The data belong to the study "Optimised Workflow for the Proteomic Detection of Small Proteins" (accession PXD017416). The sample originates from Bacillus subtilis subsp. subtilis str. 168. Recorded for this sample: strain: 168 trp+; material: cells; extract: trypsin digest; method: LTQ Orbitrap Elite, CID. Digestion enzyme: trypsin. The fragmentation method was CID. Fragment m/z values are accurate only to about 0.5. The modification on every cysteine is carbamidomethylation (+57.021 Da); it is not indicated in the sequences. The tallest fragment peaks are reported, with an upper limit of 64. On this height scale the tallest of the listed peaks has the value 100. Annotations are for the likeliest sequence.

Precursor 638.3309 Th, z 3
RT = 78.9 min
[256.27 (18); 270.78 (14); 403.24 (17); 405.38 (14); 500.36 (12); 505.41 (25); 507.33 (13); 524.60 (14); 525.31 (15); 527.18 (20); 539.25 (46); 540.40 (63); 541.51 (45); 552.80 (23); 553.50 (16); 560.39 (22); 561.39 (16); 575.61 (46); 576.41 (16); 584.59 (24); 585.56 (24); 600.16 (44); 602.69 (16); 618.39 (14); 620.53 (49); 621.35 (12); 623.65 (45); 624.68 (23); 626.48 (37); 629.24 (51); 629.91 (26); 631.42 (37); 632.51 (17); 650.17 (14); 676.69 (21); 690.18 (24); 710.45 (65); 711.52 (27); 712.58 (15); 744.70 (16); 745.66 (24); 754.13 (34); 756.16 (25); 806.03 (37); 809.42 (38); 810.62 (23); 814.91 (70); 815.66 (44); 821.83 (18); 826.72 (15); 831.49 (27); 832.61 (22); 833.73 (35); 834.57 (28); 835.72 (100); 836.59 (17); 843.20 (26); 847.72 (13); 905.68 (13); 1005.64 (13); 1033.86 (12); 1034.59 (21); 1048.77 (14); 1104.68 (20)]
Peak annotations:
mz,ion
403.24,y3
405.38,y7^2
507.33,a4
540.40,y4
552.80,b9^2
600.16,y15^3
602.69,b10^2
650.17,b5
690.18,y12^2
710.45,y6
711.52,y6 M+1
754.13,y13^2
756.16,b13^2
809.42,y7
821.83,b14^2
835.72,y14^2
1104.68,b9
Best candidate: DKYQDQLNVVAVHMPR - 0.99
Modified residues: none | Chemical formula: C83H133N25O25S | Monoisotopic mass: 1911.9625 Da | Error: +4.4 ppm | Explained intensity: 32% | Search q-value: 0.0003 | Source protein: Thiol-disulfide oxidoreductase YkuV (ykuV, O31699) | Protein positions: 56-71 | Observed mass: 1911.971 Da